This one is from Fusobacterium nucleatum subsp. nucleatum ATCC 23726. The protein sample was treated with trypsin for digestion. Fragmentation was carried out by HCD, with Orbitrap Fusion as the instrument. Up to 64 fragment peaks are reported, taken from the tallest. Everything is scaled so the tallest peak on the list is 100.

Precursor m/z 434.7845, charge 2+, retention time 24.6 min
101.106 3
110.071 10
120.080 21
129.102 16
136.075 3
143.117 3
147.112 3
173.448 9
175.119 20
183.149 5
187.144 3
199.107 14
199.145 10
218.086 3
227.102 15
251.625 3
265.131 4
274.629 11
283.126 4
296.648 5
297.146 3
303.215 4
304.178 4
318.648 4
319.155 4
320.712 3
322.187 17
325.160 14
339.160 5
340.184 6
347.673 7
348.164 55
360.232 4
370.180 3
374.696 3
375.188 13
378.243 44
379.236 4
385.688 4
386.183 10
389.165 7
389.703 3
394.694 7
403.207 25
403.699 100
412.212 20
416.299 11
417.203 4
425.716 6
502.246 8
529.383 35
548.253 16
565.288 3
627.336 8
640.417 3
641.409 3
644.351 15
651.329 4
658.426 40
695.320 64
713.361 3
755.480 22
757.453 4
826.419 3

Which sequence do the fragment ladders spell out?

The precursor ion at m/z 434.7845 carries charge 2+, so its neutral mass is 867.554 Da.

Reading the y ions from the C-terminus, with water plus a proton (19.018) as the start:
y1 175.119: +156.101 = R
y2 303.215: +128.096 = K
y3 416.299: +113.084 = L/I
y4 529.383: +113.084 = L/I
y5 658.426: +129.043 = E
y6 755.480: +97.054 = P
Remainder from the last y ion to MH+: 113.08 = L/I

Peptide match LPELLKR; calc. mass 867.554 Da. The ladders do not distinguish L from I.

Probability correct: 95%
Labelled peaks: y6++ (378.243), y5 (658.426), y4 (529.383), y6 (755.480), y1 (175.119), y3 (416.299), b3 (340.184), a2 (183.149), y2 (303.215), y5-H2O (640.417), y5-H2O++ (320.712), K immonium (101.106)